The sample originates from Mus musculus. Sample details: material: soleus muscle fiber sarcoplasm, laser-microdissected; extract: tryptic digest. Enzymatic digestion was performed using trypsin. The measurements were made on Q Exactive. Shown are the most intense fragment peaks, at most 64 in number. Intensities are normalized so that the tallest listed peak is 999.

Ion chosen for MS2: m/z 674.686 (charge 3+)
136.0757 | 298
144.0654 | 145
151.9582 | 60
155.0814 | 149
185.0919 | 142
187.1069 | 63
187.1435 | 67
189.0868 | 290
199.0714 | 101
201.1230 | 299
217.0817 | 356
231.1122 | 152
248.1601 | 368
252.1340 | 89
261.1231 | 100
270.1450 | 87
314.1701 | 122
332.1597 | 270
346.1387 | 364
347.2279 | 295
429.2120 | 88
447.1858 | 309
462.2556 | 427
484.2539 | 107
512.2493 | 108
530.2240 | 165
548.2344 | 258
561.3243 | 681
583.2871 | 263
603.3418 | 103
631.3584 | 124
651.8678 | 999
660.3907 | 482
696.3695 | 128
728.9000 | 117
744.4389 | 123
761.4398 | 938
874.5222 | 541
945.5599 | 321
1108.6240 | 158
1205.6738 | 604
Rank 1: DTFTTPGPPYALTVVDVTK, high, 99%
Elemental formula: C93H144N20O30; Theoretical neutral mass: 2021.0357 Da; Explained intensity: 87%; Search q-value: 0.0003; Protein: Titin (Ttn, A2ASS6); Location: 15968-15986; Organism: Mus musculus
Fragment assignments:
248.1601: y2
347.2279: y3
462.2556: y4
561.3243: y5
660.3907: y6
761.4398: y7
874.5222: y8
945.5599: y9
1108.6240: y10
1205.6738: y11
603.3418: y11²⁺
651.8678: y12²⁺
728.9000: y14²⁺
217.0817: b2
199.0714: b2-H2O
346.1387: b3-H2O
447.1858: b4-H2O
548.2344: b5-H2O
189.0868: a2
155.0814: PG internal
201.1230: TV internal
252.1340: PGP internal
261.1231: PY internal
314.1701: VVD internal
332.1597: PYA internal
429.2120: PPYA internal
512.2493: PGPPY internal
583.2871: PGPPYA internal
136.0757: imm Y